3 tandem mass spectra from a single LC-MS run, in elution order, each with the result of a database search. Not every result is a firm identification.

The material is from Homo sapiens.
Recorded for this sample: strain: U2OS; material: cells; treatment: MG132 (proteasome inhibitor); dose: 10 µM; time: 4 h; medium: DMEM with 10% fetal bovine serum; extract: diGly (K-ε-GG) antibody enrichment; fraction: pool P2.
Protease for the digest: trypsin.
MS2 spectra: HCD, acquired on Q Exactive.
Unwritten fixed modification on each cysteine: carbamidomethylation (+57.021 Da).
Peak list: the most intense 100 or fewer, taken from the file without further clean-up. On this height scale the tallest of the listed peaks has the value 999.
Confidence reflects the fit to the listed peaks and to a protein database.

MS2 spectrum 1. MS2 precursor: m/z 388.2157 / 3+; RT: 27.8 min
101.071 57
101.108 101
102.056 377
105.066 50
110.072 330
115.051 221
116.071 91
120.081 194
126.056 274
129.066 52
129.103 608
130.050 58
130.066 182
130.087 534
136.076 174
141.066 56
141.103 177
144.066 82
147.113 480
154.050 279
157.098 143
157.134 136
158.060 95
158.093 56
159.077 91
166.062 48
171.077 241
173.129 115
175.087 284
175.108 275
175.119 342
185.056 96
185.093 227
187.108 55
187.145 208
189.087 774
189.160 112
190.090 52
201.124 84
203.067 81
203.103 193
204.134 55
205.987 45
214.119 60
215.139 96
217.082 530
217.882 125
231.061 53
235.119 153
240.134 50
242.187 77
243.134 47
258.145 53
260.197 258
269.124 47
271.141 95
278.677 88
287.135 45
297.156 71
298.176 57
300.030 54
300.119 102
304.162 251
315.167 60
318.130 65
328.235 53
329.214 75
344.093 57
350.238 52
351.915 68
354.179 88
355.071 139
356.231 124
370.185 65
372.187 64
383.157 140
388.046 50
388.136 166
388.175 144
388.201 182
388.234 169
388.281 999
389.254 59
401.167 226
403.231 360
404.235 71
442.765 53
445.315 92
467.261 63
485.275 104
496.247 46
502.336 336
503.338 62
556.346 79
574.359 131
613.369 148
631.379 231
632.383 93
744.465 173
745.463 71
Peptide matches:
1) SETTLEK[+114.0429]LK, 99%
Fragment annotation:
189.087,a2
129.103,y1-H2O
130.087,y1-NH3
217.082,b2
147.113,y1
102.056,imm(E)
502.336,y3
260.197,y2
631.379,y4
401.167,b4-H2O
744.465,y5
613.369,y4-H2O
485.275,int. LEK[+114.0429]
300.119,b3-H2O
101.108,imm(K)
632.383,y4 iso1
242.187,y2-H2O
745.463,y5 iso1
318.130,b3
467.261,int. LEK[+114.0429]-H2O
503.338,y3 iso1
190.090,a2 iso1

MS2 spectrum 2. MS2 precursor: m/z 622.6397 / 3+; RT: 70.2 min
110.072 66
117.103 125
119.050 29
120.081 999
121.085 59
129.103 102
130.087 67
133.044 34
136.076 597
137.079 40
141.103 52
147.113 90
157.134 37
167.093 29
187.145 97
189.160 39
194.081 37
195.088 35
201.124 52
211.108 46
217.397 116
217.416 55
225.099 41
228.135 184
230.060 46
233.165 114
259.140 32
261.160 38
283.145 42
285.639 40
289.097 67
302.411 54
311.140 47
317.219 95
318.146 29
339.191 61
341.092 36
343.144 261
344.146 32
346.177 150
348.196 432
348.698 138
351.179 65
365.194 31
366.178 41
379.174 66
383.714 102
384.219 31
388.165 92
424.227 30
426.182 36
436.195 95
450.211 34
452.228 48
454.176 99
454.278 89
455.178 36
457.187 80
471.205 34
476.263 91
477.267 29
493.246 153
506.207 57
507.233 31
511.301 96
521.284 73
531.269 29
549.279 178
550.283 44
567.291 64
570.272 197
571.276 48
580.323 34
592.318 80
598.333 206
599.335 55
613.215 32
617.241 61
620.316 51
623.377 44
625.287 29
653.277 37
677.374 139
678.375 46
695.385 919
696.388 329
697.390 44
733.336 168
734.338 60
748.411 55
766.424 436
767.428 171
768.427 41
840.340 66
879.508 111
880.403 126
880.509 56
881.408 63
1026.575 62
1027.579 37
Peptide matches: no confident match

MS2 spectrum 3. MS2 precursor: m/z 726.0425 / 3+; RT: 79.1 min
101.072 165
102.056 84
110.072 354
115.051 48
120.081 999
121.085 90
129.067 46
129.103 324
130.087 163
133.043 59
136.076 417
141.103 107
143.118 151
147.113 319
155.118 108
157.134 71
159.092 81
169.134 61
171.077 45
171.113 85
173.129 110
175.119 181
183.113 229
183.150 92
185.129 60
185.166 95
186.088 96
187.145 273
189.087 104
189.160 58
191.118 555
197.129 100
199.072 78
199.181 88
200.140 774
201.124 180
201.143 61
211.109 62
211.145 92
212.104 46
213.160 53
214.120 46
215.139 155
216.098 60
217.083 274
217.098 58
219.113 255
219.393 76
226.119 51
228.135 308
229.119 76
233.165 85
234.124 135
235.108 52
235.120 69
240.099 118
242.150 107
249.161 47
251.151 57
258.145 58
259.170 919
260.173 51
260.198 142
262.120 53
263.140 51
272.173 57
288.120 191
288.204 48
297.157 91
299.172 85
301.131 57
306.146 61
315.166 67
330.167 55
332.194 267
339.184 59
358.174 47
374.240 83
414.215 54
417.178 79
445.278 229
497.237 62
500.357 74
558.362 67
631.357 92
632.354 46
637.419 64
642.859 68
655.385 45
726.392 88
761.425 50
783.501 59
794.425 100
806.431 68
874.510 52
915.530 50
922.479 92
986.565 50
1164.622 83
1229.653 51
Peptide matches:
1) AFSEIQGLTDQADK[+114.0429]LIGQK, 90%
Fragment annotation:
120.081,imm(F)
191.118,a2
129.103,y1-H2O
147.113,y1
332.194,y3
219.113,b2
445.278,y4
101.072,imm(Q)
130.087,y1-NH3
121.085,imm(F) iso1
299.172,int. IQG
102.056,imm(E)
417.178,b4-H2O
806.431,y14-NH3++
558.362,y5
315.166,y3-NH3
306.146,b3
258.145,y2-NH3
330.167,int. SEI
1229.653,y10
986.565,y8
915.530,y7